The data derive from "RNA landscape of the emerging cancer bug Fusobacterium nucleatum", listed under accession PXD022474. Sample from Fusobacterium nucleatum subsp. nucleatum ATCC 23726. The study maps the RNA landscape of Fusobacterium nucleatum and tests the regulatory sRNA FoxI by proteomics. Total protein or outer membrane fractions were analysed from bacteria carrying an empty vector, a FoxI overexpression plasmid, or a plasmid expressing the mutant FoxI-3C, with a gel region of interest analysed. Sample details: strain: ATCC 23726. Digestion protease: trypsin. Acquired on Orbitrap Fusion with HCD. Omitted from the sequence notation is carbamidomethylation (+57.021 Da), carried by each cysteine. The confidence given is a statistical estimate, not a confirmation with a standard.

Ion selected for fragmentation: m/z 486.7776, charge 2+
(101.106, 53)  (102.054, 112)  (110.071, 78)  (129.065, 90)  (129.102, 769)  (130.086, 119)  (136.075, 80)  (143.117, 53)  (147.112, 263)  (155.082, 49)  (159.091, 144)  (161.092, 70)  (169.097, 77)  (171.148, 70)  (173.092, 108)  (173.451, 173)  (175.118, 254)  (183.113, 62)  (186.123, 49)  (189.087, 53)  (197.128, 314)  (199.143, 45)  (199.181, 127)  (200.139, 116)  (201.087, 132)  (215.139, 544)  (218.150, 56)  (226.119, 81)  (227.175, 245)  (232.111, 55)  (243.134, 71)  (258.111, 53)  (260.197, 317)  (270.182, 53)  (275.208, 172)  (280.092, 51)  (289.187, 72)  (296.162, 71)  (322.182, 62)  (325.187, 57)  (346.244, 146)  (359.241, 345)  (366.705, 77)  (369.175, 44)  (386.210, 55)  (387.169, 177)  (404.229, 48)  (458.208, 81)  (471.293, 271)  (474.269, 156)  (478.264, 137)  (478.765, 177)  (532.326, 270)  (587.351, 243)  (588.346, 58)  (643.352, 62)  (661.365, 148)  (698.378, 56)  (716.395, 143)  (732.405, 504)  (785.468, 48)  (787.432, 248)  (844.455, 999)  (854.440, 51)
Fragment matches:
844.46 → y8
359.24 → y3
175.12 → y1
787.43 → y7
587.35 → y5
474.27 → y4
716.40 → y6
478.26 → parent-17^2
102.05 → E immonium
169.10 → b2-17
698.38 → y6-18
101.11 → a1
258.11 → internal-GAE
186.12 → b2
369.18 → b4-17
Sequences that fit:
1) KGAEIDALR [99%]
Mods: none | Formula: C41H73N13O14 | Calculated monoisotopic mass: 971.5400 Da | Intensity explained: 30% | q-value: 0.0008 | Protein: Small ribosomal subunit protein uS3 (rpsC, Q8RIG1) | Residues: 81-89 | Observed mass: 971.541 Da | Residues whose order the peaks leave open: A7-L8